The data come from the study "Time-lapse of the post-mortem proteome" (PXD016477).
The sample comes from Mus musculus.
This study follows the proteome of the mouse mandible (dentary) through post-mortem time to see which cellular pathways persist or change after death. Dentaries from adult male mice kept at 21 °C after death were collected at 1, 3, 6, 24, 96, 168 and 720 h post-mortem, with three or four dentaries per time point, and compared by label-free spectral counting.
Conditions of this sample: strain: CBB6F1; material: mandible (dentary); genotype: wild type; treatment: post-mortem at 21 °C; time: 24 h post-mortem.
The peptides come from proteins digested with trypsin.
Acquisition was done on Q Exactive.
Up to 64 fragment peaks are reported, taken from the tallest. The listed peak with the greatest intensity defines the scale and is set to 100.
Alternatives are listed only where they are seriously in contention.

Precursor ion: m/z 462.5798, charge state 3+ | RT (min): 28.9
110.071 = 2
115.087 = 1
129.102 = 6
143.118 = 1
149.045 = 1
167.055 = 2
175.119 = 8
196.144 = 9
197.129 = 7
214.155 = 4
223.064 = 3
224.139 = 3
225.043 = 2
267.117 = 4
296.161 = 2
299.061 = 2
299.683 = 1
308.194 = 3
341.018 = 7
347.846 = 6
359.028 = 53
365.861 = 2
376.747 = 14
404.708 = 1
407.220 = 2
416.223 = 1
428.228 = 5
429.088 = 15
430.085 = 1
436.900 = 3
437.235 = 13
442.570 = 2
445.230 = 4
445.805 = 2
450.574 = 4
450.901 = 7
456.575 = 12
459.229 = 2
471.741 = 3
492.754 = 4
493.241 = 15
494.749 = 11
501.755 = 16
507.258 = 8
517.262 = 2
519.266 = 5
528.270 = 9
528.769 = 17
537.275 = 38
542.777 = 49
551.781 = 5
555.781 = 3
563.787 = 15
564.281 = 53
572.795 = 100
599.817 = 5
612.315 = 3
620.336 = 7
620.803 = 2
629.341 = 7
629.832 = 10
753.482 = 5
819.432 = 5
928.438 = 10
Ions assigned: 175.119 -> y1 +R | 308.194 -> y4^2 +QRR | 437.235 -> y6^2 +EE | 501.755 -> y7^2 +E | 537.275 -> y8^2 +A | 572.795 -> y9^2 +A | 629.341 -> y10^2 +L | 299.683 -> y4-17^2 | 428.228 -> y6-18^2 | 492.754 -> y7-18^2 | 493.241 -> y7-17^2 | 528.270 -> y8-18^2 | 528.769 -> y8-17^2 | 563.787 -> y9-18^2 | 564.281 -> y9-17^2 | 620.336 -> y10-18^2 | 224.139 -> b2-18 | 296.161 -> b3-17 | 214.155 -> a2 | 456.575 -> prec-18^3
Match: QLAAEEEQRRR
Assignment confidence: 99%
Calculated mass: 1384.7171 Da
Share of listed intensity explained: 53%
Cleavages seen: 7 of 10
Protein: Plectin (Plec, Q9QXS1)
Neutral mass: 1384.718 Da
Order not fixed by the main ion series: Q8-R10